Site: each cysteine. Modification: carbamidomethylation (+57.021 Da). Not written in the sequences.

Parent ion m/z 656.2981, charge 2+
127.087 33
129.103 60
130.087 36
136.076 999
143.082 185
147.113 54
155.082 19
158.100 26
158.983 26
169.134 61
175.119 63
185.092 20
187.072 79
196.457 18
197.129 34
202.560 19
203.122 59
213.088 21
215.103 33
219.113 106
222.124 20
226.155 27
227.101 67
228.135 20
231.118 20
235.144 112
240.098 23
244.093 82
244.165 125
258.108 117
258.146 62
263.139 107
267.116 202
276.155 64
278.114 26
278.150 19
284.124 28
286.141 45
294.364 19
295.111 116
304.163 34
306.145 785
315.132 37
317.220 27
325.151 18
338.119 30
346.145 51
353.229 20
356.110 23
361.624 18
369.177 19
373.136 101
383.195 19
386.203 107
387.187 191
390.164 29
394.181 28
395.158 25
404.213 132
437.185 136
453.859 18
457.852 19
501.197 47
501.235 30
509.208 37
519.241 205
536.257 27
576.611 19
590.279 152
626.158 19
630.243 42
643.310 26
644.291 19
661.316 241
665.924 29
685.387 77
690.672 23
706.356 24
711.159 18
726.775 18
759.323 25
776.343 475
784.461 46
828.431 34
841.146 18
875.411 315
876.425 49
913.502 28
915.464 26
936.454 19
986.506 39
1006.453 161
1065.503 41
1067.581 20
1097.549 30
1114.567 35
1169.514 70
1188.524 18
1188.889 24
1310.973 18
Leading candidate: [Carbamyl]-VYMVDAADQEK
Confidence: almost certain, 99%
Mods: carbamylation on the N-terminus
Elemental formula: C55H86N14O21S
Error: +0.3 ppm
Bonds covered: 10 of 10
Taxon: Homo sapiens
Stretches of unproven order: none
Annotated peaks:
ion	m/z
y1	147.113
y2	276.155
y3	404.213
y4	519.241
y5	590.279
y6	661.316
y7	776.343
y8	875.411
y9	1006.453
y10	1169.514
b1	143.082
b2	306.145
b3	437.185
b4	536.257
y1-H2O	129.103
y1-NH3	130.087
y2-H2O	258.146
y3-H2O	386.203
y3-NH3	387.187
y4-H2O	501.235
y6-H2O	643.310
y6-NH3	644.291
y7-NH3	759.323
a2	278.150
int DA	187.072
int MV-CO	203.122
int VD	215.103
int MV	231.118
int QE-H2O	240.098
int DQ	244.093
int QE	258.108
int YM-CO	267.116
int VDA	286.141
int YM	295.111
int ADQ	315.132
int MVD	346.145
int DQE	373.136
int YMV	394.181
int YMVD	509.208
immonium Y	136.076

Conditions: The sample is from Homo sapiens. The sample: clinical group: histologically normal; time: adult; material: monocytes; extract: basic reversed-phase peptide fractionation; method: basic reversed-phase fractionation, LTQ Orbitrap Elite; fraction: 25. Dissociation method: HCD.